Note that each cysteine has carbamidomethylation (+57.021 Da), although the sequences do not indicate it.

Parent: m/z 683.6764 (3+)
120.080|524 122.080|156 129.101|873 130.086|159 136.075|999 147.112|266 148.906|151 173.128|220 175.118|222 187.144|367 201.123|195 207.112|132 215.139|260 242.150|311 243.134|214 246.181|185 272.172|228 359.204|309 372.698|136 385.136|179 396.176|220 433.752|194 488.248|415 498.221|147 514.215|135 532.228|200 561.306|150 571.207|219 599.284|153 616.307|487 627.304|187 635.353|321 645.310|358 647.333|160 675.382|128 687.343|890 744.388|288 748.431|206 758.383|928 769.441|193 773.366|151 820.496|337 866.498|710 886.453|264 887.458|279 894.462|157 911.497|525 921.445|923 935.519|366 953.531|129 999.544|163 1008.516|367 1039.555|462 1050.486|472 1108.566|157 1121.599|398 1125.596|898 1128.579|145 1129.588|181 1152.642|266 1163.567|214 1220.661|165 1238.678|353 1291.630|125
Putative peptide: LSSDEILQLEYAAQESPR
Probability: 0.99
Not ruled out: none in contention
Mods: none; Monoisotopic mass: 2048.0062 Da; Error: +0.6 ppm; Intensity explained: 42%; Cleavages seen: 13 of 17; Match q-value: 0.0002; Protein match: Pyridoxine 4-dehydrogenase (KIW84_052299, A0A9D4WPL1); Measured neutral mass: 2048.007 Da; Residues the ladder does not order: L1-S2, S3-E5, L7-Q8
Fragment matches: 175.118 y1 | 272.172 y2 | 359.204 y3 | 488.248 y4 | 616.307 y5 | 687.343 y6 | 921.445 y8 | 1050.486 y9 | 1163.567 y10 | 201.123 b2 | 532.228 b5 | 645.310 b6 | 886.453 b8 | 999.544 b9 | 1128.579 b10 | 1291.630 b11 | 599.284 y5-17 | 514.215 b5-18 | 627.304 b6-18 | 173.128 a2 | 215.139 internal EI-28 | 242.150 internal LQ | 243.134 internal EI | 136.075 imm. Y | 887.458 b8+i | 1129.588 b10+i

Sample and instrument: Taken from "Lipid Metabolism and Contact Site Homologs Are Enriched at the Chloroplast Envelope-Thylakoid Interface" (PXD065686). The specimen is from Lathyrus oleraceus. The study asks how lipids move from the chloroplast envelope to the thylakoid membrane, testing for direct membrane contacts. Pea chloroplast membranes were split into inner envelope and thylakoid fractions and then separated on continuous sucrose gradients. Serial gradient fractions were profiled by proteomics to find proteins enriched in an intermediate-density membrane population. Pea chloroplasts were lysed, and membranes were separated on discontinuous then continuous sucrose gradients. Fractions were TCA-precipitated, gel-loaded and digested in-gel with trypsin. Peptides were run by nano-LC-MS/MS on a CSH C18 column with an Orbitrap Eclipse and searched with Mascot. Sample conditions: material: chloroplast membrane fraction; extract: sucrose gradient membrane fraction, in-gel tryptic digest. Digestion enzyme: trypsin. Instrument | Orbitrap Eclipse.